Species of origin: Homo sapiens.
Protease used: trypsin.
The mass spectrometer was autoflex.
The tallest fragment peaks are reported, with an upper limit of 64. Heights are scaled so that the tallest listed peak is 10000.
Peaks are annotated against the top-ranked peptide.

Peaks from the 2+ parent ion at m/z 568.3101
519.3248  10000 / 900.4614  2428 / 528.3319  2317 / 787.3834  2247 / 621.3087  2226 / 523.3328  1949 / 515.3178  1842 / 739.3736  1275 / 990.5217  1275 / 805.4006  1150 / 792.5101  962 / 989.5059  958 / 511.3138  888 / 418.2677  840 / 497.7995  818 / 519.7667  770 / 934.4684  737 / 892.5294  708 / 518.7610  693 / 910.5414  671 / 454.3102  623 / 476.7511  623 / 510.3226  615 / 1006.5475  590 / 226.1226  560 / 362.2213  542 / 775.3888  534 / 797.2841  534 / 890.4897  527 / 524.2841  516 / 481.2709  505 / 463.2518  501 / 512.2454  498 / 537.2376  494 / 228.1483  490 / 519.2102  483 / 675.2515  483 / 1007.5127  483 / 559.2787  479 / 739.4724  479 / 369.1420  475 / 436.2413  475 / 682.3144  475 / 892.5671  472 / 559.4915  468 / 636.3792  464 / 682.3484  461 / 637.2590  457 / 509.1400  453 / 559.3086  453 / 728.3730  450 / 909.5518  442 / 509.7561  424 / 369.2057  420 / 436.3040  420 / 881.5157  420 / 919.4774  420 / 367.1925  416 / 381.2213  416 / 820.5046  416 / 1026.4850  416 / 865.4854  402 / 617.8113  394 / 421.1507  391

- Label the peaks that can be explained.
  519.32 precursor-H3PO4^2 | 900.46 b8-H2O | 787.38 b7-H2O | 621.31 b5 | 523.33 b5-H3PO4 | 515.32 y5 | 805.40 b7 | 989.51 b9 | 418.27 y4 | 934.47 y8-NH3 | 454.31 b4 | 524.28 y9-NH3^2 | 682.31 y6 | 559.31 precursor-H2O^2 | 436.30 b4-H2O | 820.50 b8-H3PO4

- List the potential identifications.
  - ALIRS(+79.97)PSLAK	99%

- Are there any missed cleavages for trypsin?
  1 missed: after R4.

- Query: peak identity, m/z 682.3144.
  For m/z 682.3144, the assignment is y6: the last 6 residues (SPSLAK), charge 1+.

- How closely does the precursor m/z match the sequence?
  The calculated m/z is 568.3154, so the error is -9.3 ppm.